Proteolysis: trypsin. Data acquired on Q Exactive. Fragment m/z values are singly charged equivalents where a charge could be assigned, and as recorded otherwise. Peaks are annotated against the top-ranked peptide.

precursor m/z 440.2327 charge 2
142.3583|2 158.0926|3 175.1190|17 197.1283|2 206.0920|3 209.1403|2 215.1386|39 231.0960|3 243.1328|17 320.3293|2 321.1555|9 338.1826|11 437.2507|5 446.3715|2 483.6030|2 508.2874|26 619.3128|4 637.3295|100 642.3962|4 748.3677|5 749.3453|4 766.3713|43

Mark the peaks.
* 175.1190 = y1 +R
* 338.1826 = y2 +Y
* 437.2507 = y3 +V
* 508.2874 = y4 +A
* 637.3295 = y5 +E
* 766.3713 = y6 +E
* 243.1328 = b2 +LE
* 158.0926 = y1-NH3
* 321.1555 = y2-NH3
* 748.3677 = y6-H2O
* 749.3453 = y6-NH3
* 215.1386 = a2

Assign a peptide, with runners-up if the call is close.
LEEAVYR, 99%

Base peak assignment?
mz=637.3295; ion=y5; description=the last 5 residues (EAVYR), charge 1+

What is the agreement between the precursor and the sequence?
Theoretical m/z = 440.2322, thus error = +1.2 ppm.

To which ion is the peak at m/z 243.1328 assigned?
Peak at m/z 243.1328, assigned b2: the first 2 residues (LE), charge 1+.